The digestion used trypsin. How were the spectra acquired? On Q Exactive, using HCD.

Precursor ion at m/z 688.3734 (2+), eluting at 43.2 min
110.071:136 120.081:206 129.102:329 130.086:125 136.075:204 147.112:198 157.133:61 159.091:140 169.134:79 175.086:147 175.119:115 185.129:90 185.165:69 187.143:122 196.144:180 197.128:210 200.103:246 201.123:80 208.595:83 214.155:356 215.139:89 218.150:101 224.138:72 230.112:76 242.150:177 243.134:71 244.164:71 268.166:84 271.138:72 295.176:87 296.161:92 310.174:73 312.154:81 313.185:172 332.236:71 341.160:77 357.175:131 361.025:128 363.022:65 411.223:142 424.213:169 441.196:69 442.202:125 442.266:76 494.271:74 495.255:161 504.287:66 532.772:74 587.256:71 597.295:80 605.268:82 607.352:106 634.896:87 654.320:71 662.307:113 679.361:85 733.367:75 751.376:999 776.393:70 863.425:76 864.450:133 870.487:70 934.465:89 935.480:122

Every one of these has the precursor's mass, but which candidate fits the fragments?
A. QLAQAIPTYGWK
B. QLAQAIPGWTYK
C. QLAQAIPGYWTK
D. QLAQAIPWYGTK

QLAQAIPGWTYK, option B. b and y ions matched in the spectrum: 7 for A, 10 for B, 8 for C and 7 for D.

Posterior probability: 99%
Peak identities:
129.102 → y1-H2O
130.086 → y1-NH3
136.075 → immonium Y
147.112 → y1
157.133 → int LA-CO
159.091 → immonium W
185.129 → int LA
200.103 → int AQ
214.155 → a2
224.138 → b2-H2O
242.150 → b2
268.166 → int IPG
271.138 → int AQA
295.176 → b3-H2O
296.161 → b3-NH3
310.174 → y2
313.185 → b3
341.160 → int PGW
411.223 → y3
424.213 → b4-NH3
494.271 → b5-H2O
495.255 → b5-NH3
597.295 → y4
605.268 → int PGWTY
607.352 → b6-H2O
654.320 → y5
679.361 → precursor-H2O++
733.367 → y6-H2O
751.376 → y6
864.450 → y7
935.480 → y8